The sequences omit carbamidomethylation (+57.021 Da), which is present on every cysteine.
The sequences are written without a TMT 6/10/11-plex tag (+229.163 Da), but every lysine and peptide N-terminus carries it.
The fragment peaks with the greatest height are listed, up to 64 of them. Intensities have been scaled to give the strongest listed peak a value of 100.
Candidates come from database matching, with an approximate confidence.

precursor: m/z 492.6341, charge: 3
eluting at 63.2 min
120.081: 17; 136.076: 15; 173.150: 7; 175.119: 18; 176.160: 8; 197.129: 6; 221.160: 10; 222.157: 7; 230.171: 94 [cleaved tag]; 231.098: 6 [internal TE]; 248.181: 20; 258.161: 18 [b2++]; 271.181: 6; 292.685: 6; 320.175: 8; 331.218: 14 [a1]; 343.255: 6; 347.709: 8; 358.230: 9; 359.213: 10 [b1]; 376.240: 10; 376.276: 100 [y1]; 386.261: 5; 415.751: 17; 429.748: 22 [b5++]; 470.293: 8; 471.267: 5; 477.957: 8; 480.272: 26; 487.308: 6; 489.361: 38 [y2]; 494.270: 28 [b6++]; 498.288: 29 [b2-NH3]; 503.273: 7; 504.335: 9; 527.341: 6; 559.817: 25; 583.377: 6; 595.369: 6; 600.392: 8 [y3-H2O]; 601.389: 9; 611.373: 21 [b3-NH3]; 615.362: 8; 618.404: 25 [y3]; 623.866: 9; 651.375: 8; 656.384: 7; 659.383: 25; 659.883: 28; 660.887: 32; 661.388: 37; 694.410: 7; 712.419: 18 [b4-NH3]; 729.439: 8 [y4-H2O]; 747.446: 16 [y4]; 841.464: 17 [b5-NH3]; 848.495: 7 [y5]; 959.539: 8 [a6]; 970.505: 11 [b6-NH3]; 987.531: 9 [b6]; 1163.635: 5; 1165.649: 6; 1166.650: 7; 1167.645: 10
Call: ERLTEELK - 99%
Chemical formula: C59[13C]8H116N14[15N]2O20
Calculated monoisotopic mass: 1474.8761 Da
Mass error: +3.0 ppm
Cleavages seen: 7 of 7
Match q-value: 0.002
Species: Mus musculus

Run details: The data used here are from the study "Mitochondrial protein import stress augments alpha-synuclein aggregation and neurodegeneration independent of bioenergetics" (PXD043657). The biological source of the sample is Mus musculus. Experimental condition: material: spinal cord, Triton X-100 insoluble fraction; extract: 0.5% Triton X-100 insoluble fraction. Digestion: trypsin. The measurements were made on Orbitrap Fusion Lumos.